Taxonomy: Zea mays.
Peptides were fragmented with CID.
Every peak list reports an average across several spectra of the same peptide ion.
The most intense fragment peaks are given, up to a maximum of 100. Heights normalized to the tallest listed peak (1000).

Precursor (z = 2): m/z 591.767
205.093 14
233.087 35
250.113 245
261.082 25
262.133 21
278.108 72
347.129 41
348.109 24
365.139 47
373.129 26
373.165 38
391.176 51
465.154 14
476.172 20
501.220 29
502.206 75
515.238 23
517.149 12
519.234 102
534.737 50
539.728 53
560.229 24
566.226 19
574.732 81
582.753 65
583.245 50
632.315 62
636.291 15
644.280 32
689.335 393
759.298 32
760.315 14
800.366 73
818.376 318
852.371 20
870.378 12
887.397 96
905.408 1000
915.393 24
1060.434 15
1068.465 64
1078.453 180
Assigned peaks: y2 = 262.133, y3 = 391.176, y4 = 519.234, y5 = 632.315, y6 = 689.335, y7 = 818.376, y8 = 905.408, y9 = 1068.465, y9^2+ = 534.737, b2 = 278.108, b3 = 365.139, y3-H2O = 373.165, y4-H2O = 501.220, y4-NH3 = 502.206, y7-H2O = 800.366, y8-H2O = 887.397, b2-NH3 = 261.082, b3-H2O = 347.129, b3-NH3 = 348.109, b4-H2O = 476.172, a2 = 250.113, p-H2O^2+ = 582.753, p-NH3^2+ = 583.245, int(QED) = 373.129
Top hit: NYSEGLQEDK
Certainty: 0.99
Not ruled out: none
Mods: none
Molecular formula: C49H75N13O21
Calculated mass: 1181.5200 Da
Share of listed intensity explained: 83%
Protein's organism: Zea mays